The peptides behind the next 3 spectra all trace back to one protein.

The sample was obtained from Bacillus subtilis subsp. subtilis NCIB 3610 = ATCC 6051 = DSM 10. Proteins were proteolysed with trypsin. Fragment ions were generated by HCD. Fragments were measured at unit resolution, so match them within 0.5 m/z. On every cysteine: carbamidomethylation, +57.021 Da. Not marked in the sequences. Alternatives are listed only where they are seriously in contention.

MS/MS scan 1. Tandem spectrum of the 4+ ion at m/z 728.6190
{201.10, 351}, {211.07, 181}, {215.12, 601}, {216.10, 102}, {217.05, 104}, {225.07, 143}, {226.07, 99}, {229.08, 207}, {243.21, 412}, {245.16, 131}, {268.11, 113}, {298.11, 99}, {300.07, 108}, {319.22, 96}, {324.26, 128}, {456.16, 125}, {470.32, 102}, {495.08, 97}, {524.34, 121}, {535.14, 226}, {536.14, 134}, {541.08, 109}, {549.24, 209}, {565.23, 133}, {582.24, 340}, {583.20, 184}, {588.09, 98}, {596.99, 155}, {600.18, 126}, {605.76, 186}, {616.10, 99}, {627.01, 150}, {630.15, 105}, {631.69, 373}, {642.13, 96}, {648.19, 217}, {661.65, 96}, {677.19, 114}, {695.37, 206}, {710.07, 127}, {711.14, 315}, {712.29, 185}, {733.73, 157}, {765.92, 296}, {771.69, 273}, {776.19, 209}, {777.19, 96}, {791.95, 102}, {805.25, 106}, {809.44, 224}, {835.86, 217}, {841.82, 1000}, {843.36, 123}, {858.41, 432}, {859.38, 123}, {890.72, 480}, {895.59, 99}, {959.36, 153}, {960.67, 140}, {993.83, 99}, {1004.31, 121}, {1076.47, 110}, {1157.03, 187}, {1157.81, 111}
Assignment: ELFPILSEHMYDIINHTYLPFYR
Match confidence: 0.99
Not ruled out: none in contention
Fragment matches: a2 at 215.12 | b2-H2O at 225.07 | b2 or y3++ at 243.21 | y4-NH3 at 565.23 | y4 at 582.24 | b5 at 600.18 | y14+++ at 616.10 | y5 at 695.37 | y20+++ at 841.82 | y6 at 858.41 | y6 13C at 859.38 | y21+++ at 890.72 | y7 at 959.36

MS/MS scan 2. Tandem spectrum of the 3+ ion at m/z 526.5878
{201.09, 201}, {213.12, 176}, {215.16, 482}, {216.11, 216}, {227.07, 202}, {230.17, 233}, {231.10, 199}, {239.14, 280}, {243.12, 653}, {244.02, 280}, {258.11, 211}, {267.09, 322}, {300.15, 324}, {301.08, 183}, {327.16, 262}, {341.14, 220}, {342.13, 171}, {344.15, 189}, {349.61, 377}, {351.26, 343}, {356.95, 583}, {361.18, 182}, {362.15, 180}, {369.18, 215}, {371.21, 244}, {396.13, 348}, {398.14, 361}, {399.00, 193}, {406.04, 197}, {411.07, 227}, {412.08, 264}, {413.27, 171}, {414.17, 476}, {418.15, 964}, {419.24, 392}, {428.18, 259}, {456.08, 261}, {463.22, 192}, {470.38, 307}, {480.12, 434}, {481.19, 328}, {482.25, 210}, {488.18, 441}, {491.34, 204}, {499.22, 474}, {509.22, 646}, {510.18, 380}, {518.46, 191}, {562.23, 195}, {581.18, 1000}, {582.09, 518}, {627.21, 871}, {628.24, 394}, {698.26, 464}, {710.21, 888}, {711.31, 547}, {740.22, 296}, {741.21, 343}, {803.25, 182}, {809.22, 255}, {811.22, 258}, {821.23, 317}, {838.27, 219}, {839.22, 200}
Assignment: NVHEFLQEYGWR
Match confidence: 0.99
Not ruled out: none in contention
Fragment matches: y2 at 361.18 | y3 at 418.15 | b4 at 480.12 | b8++ at 499.22 | y4 at 581.18 | b5 at 627.21 | b5 13C at 628.24 | y5 at 710.21 | b6 at 740.22 | y6 at 838.27

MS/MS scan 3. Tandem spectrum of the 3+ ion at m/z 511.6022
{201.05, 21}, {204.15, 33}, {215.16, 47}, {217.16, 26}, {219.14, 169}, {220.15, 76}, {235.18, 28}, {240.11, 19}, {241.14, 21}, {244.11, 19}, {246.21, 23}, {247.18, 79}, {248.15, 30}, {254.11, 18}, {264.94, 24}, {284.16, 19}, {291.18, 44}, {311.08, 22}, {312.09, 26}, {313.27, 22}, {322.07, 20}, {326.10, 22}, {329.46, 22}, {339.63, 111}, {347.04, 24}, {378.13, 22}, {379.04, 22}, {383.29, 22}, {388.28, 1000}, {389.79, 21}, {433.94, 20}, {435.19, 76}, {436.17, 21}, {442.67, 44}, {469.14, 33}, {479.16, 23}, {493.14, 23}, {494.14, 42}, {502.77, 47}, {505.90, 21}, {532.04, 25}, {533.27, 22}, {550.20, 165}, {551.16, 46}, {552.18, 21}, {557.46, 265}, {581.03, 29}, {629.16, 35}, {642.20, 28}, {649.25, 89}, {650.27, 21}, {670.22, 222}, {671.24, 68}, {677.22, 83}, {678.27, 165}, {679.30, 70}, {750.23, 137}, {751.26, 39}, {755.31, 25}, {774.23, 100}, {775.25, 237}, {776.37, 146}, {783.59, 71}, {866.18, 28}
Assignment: LRDGDIITVDGSSGK
Match confidence: 0.99
Not ruled out: none in contention
Fragment matches: y2 at 204.15 | y3 at 291.18 | y4 at 378.13 | y5 at 435.19 | y5 13C at 436.17 | y6 at 550.20 | y6 13C at 551.16 | b5 at 557.46 | y7 at 649.25 | y7 13C at 650.27 | b6 at 670.22 | b6 13C at 671.24 | y8 at 750.23 | y8 13C at 751.26

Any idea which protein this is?
Uncharacterized phosphotransferase YvkC (yvkC, O34796).

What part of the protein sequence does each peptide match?
ELFPILSEHMYDIINHTYLPFYR (385-407), NVHEFLQEYGWR (529-540), LRDGDIITVDGSSGK (810-824).

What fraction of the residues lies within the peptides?
50 of 831 residues, which is 6%.